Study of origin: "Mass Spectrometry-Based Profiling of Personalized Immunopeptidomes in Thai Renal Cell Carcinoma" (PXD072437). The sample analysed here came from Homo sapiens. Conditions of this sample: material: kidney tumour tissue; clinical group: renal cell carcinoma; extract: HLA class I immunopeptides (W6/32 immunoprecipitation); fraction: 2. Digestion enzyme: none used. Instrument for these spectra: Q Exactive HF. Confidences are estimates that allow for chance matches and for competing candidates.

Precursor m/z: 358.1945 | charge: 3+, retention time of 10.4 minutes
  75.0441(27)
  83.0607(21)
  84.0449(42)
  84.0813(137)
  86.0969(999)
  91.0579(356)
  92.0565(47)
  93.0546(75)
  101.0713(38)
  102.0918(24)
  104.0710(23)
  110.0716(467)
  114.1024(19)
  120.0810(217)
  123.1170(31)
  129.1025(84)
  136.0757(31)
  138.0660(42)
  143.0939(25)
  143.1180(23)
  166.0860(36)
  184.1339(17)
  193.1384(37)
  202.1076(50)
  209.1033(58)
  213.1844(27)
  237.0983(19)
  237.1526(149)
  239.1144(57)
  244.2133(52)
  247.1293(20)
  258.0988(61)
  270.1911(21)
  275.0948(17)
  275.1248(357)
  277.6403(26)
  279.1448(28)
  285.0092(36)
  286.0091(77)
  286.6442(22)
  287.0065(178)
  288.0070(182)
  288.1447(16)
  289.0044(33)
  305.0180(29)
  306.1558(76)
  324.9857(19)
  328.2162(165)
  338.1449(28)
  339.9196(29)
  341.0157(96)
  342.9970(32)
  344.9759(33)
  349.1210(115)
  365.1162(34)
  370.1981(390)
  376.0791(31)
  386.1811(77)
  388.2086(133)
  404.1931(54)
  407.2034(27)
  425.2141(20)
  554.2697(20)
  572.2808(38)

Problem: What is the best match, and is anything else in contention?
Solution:
  HHLIPAHTF (prob. 95%)

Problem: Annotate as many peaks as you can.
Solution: 86.10 [immonium L/I]; 110.07 [immonium H]; 120.08 [immonium F]; 138.07 [b(2)++]; 166.09 [y(1)]; 209.10 [internal-AH]; 239.11 [internal-HT]; 247.13 [a(2)]; 275.12 [b(2)]; 277.64 [y(5)-H2O++]; 286.64 [y(5)++]; 306.16 [internal-PAH]; 370.20 [b(3)-H2O]; 386.18 [y(3)-H2O]; 388.21 [b(3)]; 404.19 [y(3)]; 407.20 [internal-PAHT]; 554.27 [y(5)-H2O]; 572.28 [y(5)]

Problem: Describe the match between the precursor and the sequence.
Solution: Using the theoretical m/z of 358.1944, one obtains an error of +0.3 ppm.